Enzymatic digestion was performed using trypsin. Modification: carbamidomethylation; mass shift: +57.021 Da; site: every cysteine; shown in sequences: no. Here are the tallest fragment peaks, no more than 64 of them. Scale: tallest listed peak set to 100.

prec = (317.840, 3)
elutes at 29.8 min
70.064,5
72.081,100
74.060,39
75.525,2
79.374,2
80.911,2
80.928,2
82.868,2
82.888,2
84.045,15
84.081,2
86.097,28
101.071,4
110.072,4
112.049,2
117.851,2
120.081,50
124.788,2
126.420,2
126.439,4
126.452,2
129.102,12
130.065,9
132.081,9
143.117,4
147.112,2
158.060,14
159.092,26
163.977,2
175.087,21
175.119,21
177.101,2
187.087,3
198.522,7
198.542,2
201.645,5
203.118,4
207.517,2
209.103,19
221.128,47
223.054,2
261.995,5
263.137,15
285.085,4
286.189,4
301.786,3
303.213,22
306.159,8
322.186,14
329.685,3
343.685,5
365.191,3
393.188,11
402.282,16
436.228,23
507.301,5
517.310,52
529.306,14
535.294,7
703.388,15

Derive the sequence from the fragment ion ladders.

Precursor (3+) at m/z 317.840: neutral mass 950.498 Da.

The y-ion series, read from the C-terminus, with a start of 19.018 (water plus a proton):
y1 175.119: +156.101 = R
y2 303.213: +128.094 = K
y3 402.282: +99.069 = V
y4 517.310: +115.028 = D
y5 703.388: +186.078 = W
Delta (MH+ - last y): 248.12 = possibly F + T

Partial sequence: (248.12 Da)WDVKR.

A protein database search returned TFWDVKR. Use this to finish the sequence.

248.12 = TF (calculated 248.116)
The peptide's calculated mass is 950.497 Da.

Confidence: confident, 98%
Peak assignments: y1 175.12, y2 303.21, y3 402.28, y3^2+ 201.65, y4 517.31, y5 703.39, y2-NH3 286.19, y5-NH3^2+ 343.69, a1 74.06, a2 221.13, V immonium 72.08, K-NH3 immonium 84.08, F immonium 120.08, W immonium 159.09